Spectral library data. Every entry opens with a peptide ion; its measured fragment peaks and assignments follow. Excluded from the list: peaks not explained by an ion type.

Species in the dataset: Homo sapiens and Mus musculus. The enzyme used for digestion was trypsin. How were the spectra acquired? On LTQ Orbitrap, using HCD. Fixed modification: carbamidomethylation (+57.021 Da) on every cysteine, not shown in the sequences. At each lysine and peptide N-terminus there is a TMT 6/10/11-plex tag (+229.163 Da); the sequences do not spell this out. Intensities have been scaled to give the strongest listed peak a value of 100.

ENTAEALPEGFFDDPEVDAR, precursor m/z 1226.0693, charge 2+
112.087  2% = R-NH3 immonium | 120.081  3% = F immonium | 158.092  6% = y1-NH3 | 175.119  18% = y1 | 185.092  1% = internal DP-CO |
187.071  1% = internal EG | 199.107  7% = internal PE-CO | 213.086  2% = internal DP | 227.102  18% = internal PE | 229.129  6% = y2-NH3 |
230.170  25% = cleaved tag | 246.156  72% = y2 | 284.124  5% = internal PEG | 326.171  5% = internal PEV | 331.218  9% = a1 |
342.129  4% = internal DPE | 344.156  3% = y3-NH3 | 359.212  13% = b1 | 361.182  3% = y3 | 378.129  2% = internal FDD |
431.191  3% = internal PEGF | 441.198  7% = internal DPEV | 443.224  1% = y4-NH3 | 445.260  3% = a2 | 460.251  8% = y4 |
473.255  14% = b2 | 512.234  2% = internal PEVDA | 546.308  12% = a3 | 556.292  2% = b3-H2O | 574.302  16% = b3 |
578.260  1% = internal PEGFF | 617.344  7% = a4 | 627.328  3% = b4-H2O | 645.339  17% = b4 | 668.333  2% = y6-H2O |
669.319  5% = y6-NH3 | 686.345  100% = y6 | 693.286  4% = internal PEGFFD | 746.386  14% = a5 | 756.371  2% = b5-H2O |
757.353  3% = b5-NH3 | 774.381  58% = b5 | 784.345  1% = y7-NH3 | 801.372  7% = y7 | 817.423  8% = a6 |
827.408  2% = b6-H2O | 828.390  2% = b6-NH3 | 845.418  45% = b6 | 930.507  5% = a7 | 940.494  2% = b7-H2O |
958.501  16% = b7 | 1063.461  1% = y9 | 1184.594  1% = b9 | 1267.554  2% = y11 | 1493.645  5% = y13
Probability correct: 90%

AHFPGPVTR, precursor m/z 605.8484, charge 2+
110.071  32% = H immonium | 112.087  4% = R-NH3 immonium | 120.080  9% = F immonium | 155.081  18% = internal PG | 158.092  13% = y1-NH3 |
169.133  19% = internal PV-CO | 175.118  57% = y1 | 197.128  9% = internal PV | 230.170  100% = cleaved tag | 245.128  3% = internal FP |
252.134  10% = internal PGP | 254.149  6% = internal GPV | 257.139  15% = internal HF-CO | 259.139  13% = y2-NH3 | 273.212  37% = a1 |
276.166  8% = y2 | 280.165  5% = internal PVT-H2O | 285.134  13% = internal HF | 298.175  4% = internal PVT | 301.207  68% = b1 |
302.149  4% = internal FPG | 351.202  26% = internal PGPV | 370.207  38% = b5^2 | 410.271  36% = a2 | 438.266  98% = b2 |
452.249  6% = internal PGPVT | 454.271  6% = y4-H2O | 455.260  13% = y4-NH3 | 472.287  8% = y4 | 512.282  11% = y5-NH3 |
529.308  9% = y5 | 557.338  32% = a3 | 585.334  65% = b3 | 608.350  4% = y6-H2O | 609.334  36% = y6-NH3 |
626.360  95% = y6 | 682.384  3% = b4 | 739.407  24% = b5 | 755.418  4% = y7-H2O | 756.402  13% = y7-NH3 |
773.428  37% = y7 | 910.487  35% = y8
Probability correct: 99%